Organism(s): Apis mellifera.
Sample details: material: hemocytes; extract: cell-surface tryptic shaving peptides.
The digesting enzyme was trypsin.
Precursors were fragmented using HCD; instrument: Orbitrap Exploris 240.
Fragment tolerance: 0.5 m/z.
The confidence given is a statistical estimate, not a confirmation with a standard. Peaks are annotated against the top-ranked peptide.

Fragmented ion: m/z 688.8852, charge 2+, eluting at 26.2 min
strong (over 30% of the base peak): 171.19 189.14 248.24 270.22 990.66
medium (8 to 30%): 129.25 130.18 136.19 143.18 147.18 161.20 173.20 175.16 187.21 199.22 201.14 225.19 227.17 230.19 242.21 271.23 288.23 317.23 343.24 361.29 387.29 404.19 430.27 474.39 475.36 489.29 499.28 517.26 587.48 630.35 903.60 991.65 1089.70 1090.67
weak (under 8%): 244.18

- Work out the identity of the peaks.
    129.25 y1-H2O
  147.18 y1
  161.20 a2
  171.19 b2-H2O
  189.14 b2
  230.19 y2-H2O
  248.24 y2
  270.22 b3-H2O
  288.23 b3
  361.29 y3
  387.29 b4
  474.39 y4 or b5
  587.48 y5
  903.60 y8
  990.66 y9
  991.65 y9 isotope
  1089.70 y10
  1090.67 y10 isotope

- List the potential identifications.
  STVVSSNDILITK [99%]